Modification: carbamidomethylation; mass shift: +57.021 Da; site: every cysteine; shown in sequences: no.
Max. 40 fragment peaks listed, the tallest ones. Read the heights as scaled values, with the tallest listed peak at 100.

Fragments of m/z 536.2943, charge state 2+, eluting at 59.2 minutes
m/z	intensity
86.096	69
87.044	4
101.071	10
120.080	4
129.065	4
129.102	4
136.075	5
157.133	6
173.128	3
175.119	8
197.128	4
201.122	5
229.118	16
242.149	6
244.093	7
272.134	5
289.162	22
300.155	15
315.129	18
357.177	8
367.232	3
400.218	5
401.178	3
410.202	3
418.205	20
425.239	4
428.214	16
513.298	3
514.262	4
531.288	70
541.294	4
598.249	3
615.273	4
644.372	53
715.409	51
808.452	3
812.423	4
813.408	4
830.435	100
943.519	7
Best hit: GAIDAIIENR
Est. probability: 99%
Calculated mass: 1070.5720 Da
Mass error: +1.9 ppm
Bond coverage: 8 of 9
From protein: ATP-dependent Clp protease proteolytic subunit (KIW84_030541, A0A9D5AWC5)
Location: 319-328
Order not fixed by the main ion series: G1-A2
Identified fragments: 86.096 (imm. L/I), 101.071 (a2+), 129.065 (b2+), 175.119 (y1+), 201.122 (internal ID-CO), 229.118 (internal ID), 242.149 (b3+), 244.093 (internal EN), 272.134 (y2-NH3+), 289.162 (y2+), 300.155 (internal AID), 357.177 (b4+), 400.218 (a5+), 401.178 (y3-NH3+), 410.202 (b5-H2O+), 418.205 (y3+), 428.214 (b5+), 514.262 (y4-NH3+), 531.288 (y4+), 541.294 (b6+), 644.372 (y5+), 715.409 (y6+), 812.423 (y7-H2O+), 813.408 (y7-NH3+), 830.435 (y7+), 943.519 (y8+)

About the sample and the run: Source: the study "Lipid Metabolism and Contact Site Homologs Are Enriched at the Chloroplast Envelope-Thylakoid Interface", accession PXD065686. Organism: Lathyrus oleraceus. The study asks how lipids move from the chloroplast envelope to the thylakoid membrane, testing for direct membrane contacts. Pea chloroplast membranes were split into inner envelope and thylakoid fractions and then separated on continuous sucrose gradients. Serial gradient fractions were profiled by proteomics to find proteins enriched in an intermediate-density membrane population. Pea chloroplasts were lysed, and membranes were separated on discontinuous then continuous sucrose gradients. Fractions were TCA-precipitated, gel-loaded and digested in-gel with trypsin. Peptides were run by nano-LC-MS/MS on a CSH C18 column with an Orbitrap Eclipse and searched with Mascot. Conditions of this sample: material: chloroplast membrane fraction; extract: sucrose gradient membrane fraction, in-gel tryptic digest. Protein digestion was performed with trypsin. The data come from Orbitrap Eclipse.